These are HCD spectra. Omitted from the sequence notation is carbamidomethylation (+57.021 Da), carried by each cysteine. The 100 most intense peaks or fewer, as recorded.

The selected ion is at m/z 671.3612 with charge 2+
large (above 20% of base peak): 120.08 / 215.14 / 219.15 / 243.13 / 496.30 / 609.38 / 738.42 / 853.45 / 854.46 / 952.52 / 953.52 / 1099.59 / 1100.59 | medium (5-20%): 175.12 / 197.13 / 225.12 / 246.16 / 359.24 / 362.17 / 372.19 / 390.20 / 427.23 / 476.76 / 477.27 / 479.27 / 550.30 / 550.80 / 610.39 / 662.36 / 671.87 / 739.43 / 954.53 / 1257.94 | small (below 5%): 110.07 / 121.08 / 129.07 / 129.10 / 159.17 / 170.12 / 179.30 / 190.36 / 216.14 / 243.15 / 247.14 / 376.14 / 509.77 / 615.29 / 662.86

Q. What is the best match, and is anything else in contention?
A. {"EIFVDELHLAR": 0.99}

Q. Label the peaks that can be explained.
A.
y7 853.45
a2 215.14
Imm-F 120.08
y9 1099.59
y8 952.52
y7 M+1 854.46
b2 243.13
y9 M+1 1100.59
y6 738.42
y5 609.38
y4 496.30
int(FV-CO) 219.15
y8 M+1 953.52
y9++ 550.30
y2 246.16
b3 390.20
y6 M+1 739.43
y1 175.12
y5 M+1 610.39
y9++ M+1 550.80
y7++ 427.23
y3 359.24
y8++ 476.76
int(FVD) 362.17
precursor-H2O++ 662.36
b3-H2O 372.19
b2-H2O 225.12
y4-NH3 479.27
y8 M+2 954.53
precursor-H2O++ M+1 662.86
int(FV) 247.14
Imm-H 110.07
a2 M+1 216.14
Imm-F M+1 121.08